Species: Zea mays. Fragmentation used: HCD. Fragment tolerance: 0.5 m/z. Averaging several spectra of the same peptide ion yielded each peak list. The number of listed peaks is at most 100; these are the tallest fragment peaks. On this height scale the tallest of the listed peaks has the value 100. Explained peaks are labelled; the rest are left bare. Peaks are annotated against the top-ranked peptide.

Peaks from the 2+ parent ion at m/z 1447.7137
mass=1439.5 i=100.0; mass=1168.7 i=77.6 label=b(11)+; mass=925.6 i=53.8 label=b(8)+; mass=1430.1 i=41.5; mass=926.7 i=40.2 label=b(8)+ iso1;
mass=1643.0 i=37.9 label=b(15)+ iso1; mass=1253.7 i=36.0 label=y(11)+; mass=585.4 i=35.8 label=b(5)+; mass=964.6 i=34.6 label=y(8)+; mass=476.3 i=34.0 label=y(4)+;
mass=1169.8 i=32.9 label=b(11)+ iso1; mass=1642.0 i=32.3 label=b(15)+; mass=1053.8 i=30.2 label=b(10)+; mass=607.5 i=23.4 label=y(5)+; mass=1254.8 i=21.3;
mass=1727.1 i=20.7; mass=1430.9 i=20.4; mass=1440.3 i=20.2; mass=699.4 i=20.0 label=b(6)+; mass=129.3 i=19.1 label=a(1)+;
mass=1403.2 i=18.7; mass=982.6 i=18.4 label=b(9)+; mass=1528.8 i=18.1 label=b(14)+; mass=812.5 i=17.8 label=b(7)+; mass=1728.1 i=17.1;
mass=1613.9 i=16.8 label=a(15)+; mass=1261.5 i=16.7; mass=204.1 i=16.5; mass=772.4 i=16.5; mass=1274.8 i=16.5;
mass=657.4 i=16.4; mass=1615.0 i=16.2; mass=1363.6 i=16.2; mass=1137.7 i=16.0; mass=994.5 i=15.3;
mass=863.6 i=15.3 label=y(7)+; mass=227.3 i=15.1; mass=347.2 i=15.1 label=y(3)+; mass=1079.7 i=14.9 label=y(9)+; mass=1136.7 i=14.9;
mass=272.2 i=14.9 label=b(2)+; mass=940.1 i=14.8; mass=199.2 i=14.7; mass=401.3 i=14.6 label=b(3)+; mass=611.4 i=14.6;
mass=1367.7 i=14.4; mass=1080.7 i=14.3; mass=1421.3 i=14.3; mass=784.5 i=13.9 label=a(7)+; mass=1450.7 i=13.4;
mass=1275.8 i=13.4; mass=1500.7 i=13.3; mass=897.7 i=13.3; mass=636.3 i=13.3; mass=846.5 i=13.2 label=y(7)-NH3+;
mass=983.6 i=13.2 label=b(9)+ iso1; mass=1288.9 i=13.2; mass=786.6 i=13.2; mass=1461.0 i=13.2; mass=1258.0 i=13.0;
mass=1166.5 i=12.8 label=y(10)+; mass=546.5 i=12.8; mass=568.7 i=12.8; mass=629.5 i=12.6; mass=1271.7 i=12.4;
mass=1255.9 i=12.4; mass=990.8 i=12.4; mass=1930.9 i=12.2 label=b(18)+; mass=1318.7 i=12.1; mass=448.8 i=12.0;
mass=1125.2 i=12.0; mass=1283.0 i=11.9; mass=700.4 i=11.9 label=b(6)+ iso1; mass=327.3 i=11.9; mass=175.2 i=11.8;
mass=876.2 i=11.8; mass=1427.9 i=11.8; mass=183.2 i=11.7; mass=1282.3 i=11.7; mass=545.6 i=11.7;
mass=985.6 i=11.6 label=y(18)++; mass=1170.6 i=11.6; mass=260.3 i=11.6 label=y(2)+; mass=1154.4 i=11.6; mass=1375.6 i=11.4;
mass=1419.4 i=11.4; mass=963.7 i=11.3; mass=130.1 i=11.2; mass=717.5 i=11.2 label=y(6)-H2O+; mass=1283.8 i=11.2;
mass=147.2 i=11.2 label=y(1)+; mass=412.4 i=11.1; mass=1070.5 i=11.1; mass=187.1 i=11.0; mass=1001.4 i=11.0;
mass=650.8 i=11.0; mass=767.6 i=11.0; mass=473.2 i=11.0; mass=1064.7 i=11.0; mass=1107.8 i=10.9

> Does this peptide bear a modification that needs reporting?
No modifications to list.

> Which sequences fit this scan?
RDEAINLLGADNFVISSDTQQMESLK (very strong, 99%)